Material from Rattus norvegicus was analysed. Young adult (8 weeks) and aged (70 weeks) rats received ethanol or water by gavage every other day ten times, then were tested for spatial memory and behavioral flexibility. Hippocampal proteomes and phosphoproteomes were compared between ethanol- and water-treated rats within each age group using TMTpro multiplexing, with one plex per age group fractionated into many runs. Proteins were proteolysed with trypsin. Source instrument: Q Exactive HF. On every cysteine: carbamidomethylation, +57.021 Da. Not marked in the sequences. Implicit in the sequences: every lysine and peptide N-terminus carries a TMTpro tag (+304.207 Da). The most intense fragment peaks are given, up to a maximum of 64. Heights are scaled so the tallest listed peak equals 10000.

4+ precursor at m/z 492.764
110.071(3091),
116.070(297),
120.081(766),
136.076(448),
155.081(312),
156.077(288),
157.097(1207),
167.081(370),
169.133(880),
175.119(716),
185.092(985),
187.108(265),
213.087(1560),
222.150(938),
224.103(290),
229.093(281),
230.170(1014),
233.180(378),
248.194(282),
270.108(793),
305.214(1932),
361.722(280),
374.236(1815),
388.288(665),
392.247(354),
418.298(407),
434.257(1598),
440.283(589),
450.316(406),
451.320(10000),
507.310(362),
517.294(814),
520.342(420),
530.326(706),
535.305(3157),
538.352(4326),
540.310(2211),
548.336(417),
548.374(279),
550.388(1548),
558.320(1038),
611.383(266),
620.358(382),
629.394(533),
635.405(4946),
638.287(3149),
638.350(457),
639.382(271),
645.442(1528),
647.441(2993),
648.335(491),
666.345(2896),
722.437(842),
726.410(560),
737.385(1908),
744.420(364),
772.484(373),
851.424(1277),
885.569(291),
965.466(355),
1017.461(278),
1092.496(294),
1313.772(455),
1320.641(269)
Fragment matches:
y1 +K	451.32
y2 +V	550.39
y3 +P	647.44
b1 +E	434.26
b2 +T	535.31
b3 +M	666.35
b4 +A	737.39
b5 +N	851.42
b6 +N	965.47
b2-H2O	517.29
b3-H2O	648.34
b8-NH3	1092.50
a2	507.31
a3	638.35
internal GPD	270.11
tag ion	305.21
Putative peptide: ETMANNSGPDPVK [firm, 99%]
Modified residues: only the fixed ones
Molecular formula: C71[13C]14H140N18[15N]4O28S
Bonds covered: 9 of 12
Species: Rattus norvegicus
Order not shown by the fragments: S7-D10